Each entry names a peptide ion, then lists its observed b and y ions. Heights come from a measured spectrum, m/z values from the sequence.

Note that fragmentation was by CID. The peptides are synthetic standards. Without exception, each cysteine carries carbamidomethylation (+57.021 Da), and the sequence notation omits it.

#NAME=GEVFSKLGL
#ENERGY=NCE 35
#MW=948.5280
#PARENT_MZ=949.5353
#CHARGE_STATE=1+
mass	RA	annotation
286.140	22	b3
302.207	2	y3
430.302	54	y4
433.208	44	b4
517.334	66	y5
520.240	139	b5
648.335	153	b6
664.403	60	y6
761.419	999	b7
763.471	84	y7
818.441	332	b8
892.514	2	y8
$$$$

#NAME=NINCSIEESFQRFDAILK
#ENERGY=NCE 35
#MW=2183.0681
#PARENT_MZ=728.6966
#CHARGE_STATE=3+
mass	RA	annotation
228.134	28	b2
260.197	3	y2
280.176	1	y5(2+)
342.177	6	b3
373.281	2	y3
431.761	1	y7(2+)
444.318	7	y4
502.208	9	b4
559.345	2	y5
589.240	14	b5
612.840	24	y10(2+)
677.362	24	y11(2+)
702.324	9	b6
706.413	10	y6
739.838	1	b12(2+)
741.883	53	y12(2+)
798.425	40	y13(2+)
813.372	2	b13(2+)
831.367	3	b7
841.941	101	y14(2+)
862.515	2	y7
870.886	6	b14(2+)
921.956	147	y15(2+)
960.409	2	b8
978.978	999	y16(2+)
990.573	1	y8
1019.489	4	b17(2+)
1047.441	1	b9
1137.641	1	y9
1194.510	1	b10
1224.674	2	y10
1322.568	1	b11
1353.716	1	y11
1482.759	1	y12
1595.843	1	y13
1811.802	1	b15
$$$$

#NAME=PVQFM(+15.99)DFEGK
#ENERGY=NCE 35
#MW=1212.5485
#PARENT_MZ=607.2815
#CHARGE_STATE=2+
mass	RA	annotation
197.128	168	b2
204.134	135	y2
298.140	10	y5(2+)
325.187	285	b3
333.177	50	y3
371.657	19	y6(2+)
445.192	16	y7(2+)
472.255	86	b4
480.245	311	y4
509.221	171	y8(2+)
558.755	115	y9(2+)
595.272	217	y5
619.291	40	b5
734.318	277	b6
742.308	235	y6
881.386	60	b7
889.376	785	y7
1010.429	254	b8
1017.435	999	y8
1067.450	66	b9
1116.503	117	y9
$$$$